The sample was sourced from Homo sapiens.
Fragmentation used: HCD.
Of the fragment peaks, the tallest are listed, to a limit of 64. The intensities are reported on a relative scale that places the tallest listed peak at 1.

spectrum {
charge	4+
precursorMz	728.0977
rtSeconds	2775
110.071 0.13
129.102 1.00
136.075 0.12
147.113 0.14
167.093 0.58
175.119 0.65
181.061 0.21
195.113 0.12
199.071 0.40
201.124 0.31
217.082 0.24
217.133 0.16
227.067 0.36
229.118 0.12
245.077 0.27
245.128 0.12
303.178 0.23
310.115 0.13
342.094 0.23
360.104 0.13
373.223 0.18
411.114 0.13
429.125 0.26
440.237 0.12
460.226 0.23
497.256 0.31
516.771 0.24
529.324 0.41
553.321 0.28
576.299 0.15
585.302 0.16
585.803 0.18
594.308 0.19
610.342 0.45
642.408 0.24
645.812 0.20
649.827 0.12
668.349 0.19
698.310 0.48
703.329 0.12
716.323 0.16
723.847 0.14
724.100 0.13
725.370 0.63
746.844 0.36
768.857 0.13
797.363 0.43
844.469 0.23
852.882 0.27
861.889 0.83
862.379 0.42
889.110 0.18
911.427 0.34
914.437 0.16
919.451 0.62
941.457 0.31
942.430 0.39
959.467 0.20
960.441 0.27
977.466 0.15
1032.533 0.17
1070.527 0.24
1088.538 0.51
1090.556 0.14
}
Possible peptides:
1. EDDSIRPFKVETSDEEIHDLHQ[+0.9840]RI (confidence 90%)
PTMs: deamidation on Q22
Molecular formula: C124H193N35O46
Precursor error: -7.6 ppm
Source protein: Epoxide hydrolase 1 (EPHX1, P07099)
Location: 44-67
Organism: Homo sapiens
Neutral mass: 2908.362 Da
Residues the ladder does not order: E1-D2, S4-R6, P7-F8, D14-I24
Fragment annotation:
y14++ 861.89
b9 1088.54
b6-H2O 698.31
y13++ 797.36
internal RPFK 529.32
b8-H2O 942.43
y12++ 746.84
b2-H2O 227.07
y15++ 911.43
b2 245.08
b8 960.44
y14-H2O++ 852.88
b4-H2O 429.13
a2 217.08
b9-H2O 1070.53
b3-H2O 342.09
b10++ 594.31
b10-NH3++ 585.80
y22+++ 889.11
internal PFK 373.22
b10-H2O++ 585.30
b6 716.32
precursor-NH3++++ 723.85
b3 360.10
immonium H 110.07
precursor-NH3++++ isotope 724.10
b11-H2O++ 649.83
y11++ 703.33